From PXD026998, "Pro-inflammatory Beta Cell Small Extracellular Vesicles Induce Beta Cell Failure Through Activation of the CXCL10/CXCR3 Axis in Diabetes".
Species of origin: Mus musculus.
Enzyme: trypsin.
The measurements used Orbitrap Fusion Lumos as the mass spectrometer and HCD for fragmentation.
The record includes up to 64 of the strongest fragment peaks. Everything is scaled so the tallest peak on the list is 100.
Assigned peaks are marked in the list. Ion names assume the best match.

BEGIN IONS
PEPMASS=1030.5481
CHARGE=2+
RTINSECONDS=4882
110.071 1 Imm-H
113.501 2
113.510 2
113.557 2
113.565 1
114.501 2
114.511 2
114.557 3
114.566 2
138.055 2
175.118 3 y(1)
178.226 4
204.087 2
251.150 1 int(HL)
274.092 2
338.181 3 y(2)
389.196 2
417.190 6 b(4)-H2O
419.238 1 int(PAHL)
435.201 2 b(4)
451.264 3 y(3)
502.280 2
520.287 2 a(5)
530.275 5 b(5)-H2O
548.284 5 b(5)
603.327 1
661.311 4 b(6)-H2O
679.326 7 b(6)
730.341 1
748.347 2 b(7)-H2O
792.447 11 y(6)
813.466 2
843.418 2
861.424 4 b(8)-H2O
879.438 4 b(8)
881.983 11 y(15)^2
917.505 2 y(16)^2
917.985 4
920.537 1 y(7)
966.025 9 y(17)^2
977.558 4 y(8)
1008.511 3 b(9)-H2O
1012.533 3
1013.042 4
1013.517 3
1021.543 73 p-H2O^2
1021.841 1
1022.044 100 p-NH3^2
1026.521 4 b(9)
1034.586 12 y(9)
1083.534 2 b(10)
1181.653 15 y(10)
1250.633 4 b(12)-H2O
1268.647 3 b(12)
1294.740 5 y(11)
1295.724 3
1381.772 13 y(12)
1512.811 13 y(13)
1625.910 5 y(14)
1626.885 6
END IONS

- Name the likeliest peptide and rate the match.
  EPAHLMSLFGGKPMIIYR
Match confidence: near certain
Lower-ranked matches: none in contention

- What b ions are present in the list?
  b4, b5, b6, b8, b9, b10 and b12.

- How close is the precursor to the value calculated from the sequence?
  The expected m/z is 1030.5446, making the error +3.4 ppm.